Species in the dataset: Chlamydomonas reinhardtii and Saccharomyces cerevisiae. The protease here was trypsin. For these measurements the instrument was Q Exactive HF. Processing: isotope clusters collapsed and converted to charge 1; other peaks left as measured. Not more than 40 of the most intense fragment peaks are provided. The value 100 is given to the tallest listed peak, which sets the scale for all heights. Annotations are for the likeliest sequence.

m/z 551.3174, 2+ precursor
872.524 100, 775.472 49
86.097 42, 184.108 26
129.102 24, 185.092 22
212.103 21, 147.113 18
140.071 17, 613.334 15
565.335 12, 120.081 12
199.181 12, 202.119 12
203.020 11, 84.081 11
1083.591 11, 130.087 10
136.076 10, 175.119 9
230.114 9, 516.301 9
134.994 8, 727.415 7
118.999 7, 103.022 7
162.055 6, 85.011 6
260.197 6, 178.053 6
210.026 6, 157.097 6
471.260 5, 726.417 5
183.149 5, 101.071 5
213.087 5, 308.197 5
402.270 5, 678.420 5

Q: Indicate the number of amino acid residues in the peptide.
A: 10 residues.

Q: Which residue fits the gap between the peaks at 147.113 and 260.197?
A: Gap: 113.084 | Match: leucine or isoleucine (L/I) | Residue mass: 113.084

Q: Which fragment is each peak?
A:
- 147.113: y1 +K
- 260.197: y2 +L
- 402.270: y4 +AA
- 565.335: y5 +Y
- 678.420: y6 +I
- 775.472: y7 +P
- 872.524: y8 +P
- 230.114: b2 +QT
- 129.102: y1-H2O
- 130.087: y1-NH3
- 212.103: b2-H2O
- 213.087: b2-NH3
- 101.071: a1
- 202.119: a2
- 308.197: internal-PPI
- 471.260: internal-PPIY
- 613.334: internal-PPIYAA
- 84.081: Imm-K-NH3
- 86.097: Imm-L/I
- 136.076: Imm-Y

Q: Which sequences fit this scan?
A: QTPPIYAALK
Reliability: almost certain, 99%

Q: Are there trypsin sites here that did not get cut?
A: None were missed.